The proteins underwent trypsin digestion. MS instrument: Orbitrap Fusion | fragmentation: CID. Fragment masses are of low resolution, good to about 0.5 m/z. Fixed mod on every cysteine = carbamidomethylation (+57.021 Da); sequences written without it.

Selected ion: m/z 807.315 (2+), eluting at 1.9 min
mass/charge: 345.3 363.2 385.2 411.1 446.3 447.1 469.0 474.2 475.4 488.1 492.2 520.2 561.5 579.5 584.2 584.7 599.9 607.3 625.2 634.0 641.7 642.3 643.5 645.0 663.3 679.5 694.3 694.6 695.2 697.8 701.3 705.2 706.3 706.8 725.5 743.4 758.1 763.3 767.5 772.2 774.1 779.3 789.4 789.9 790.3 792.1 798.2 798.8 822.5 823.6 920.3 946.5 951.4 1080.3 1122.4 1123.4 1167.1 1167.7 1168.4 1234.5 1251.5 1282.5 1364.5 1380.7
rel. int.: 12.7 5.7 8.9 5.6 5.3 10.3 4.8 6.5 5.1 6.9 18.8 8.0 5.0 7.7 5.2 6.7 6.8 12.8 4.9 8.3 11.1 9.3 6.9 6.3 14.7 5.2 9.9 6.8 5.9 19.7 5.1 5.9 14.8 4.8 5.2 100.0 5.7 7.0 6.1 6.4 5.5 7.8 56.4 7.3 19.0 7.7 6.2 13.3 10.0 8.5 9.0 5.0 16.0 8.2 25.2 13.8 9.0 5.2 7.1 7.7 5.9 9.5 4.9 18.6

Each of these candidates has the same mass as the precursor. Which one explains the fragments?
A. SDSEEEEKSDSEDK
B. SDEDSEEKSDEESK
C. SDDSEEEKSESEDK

B, which is SDEDSEEKSDEESK. Matches (b and y ions) = 3 for A, 20 for B and 9 for C.

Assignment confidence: very high
Peak identities: 363.2 = y3; 492.2 = y4; 607.3 = y5; 694.3 = y6; 822.5 = y7; 951.4 = y8; 1080.3 = y9; 584.2 = y10^2; 1282.5 = y11; 641.7 = y11^2; 706.3 = y12^2; 447.1 = b4; 663.3 = b6; 792.1 = b7; 920.3 = b8; 1122.4 = b10; 1251.5 = b11; 1380.7 = b12; 345.3 = y3-H2O; 474.2 = y4-H2O; 645.0 = b6-H2O; 774.1 = b7-H2O; 1234.5 = b11-NH3; 1123.4 = b10 M+1